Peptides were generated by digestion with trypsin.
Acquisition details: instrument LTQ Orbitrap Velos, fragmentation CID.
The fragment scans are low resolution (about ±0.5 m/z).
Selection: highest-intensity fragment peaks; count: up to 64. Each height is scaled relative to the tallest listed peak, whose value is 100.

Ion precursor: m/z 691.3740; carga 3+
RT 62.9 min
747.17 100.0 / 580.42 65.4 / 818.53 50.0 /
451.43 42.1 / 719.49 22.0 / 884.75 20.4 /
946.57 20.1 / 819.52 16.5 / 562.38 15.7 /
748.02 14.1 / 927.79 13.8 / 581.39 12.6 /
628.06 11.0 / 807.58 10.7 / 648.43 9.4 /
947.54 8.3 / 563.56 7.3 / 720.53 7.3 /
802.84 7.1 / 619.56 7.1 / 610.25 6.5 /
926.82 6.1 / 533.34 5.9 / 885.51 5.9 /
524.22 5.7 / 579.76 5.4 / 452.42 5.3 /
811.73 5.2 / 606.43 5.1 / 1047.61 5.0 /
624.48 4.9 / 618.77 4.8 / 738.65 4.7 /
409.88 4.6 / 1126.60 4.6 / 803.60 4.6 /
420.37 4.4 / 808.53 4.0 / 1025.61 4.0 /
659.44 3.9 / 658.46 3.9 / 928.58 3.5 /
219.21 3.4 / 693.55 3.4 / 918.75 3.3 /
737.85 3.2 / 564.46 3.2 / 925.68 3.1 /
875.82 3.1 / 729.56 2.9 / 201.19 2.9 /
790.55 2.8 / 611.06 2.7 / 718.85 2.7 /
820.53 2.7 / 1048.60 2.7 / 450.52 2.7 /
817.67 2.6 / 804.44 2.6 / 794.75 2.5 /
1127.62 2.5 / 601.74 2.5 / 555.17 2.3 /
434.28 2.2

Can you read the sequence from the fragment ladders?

For precursor m/z 691.3740 and charge 3+: neutral mass 2071.100 Da.

The y-ion series, read from the C-terminus, with a start of 19.018 (water plus a proton):
y1 451.43: +432.41 = K(+304.21)
y2 580.42: +128.99 = E
y3 693.55: +113.13 = L/I
y4 807.58: +114.03 = N
y? 1025.61: +218.03 = a gap (could be A + F, or A + M(+15.99), or M + S, in either order)
y? 1126.60: +100.99 = T
The last y ion falls 945.51 short of MH+, which corresponds to an open gap

b-ion ladder, read starting at the N-terminus, from a single proton (1.007):
b1 420.37: +419.36 = D with the terminal +304.21
b2 533.34: +112.97 = L/I
b3 648.43: +115.09 = D
b4 719.49: +71.06 = A
b5 818.53: +99.04 = V
b6 946.57: +128.04 = Q
b7 1047.61: +101.04 = T

The steps fix (+304.21)-DLDAVQT<gap 218.03>NLEK(+304.21), where a mass stands for residues that they leave open. Mass does not tell L from I, so L stands for either.

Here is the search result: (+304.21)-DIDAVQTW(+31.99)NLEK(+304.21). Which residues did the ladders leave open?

218.03: W(+31.99), 218.069 by calculation
The whole peptide comes to 2071.105 Da, against 2071.100 measured.

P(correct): 0.90
Assigned peaks: y1 +K(+304.21) 451.43, y2 +E 580.42, y3 +L 693.55, y4 +N 807.58, y5 +W(+31.99) 1025.61, y6 +T 1126.60, y7^2 +Q 628.06, b1 +(+304.21)-D 420.37, b2 +I 533.34, b3 +D 648.43, b4 +A 719.49, b5 +V 818.53, b6 +Q 946.57, b7 +T 1047.61, b10^2 +W(+31.99)NL 747.17, y2-18 562.38, y1 iso1 452.42, y2-18 iso1 563.56, y2 iso1 581.39, b4 iso1 720.53, y4 iso1 808.53, b5 iso1 819.52, b6 iso1 947.54, b7 iso1 1048.60, y6 iso1 1127.62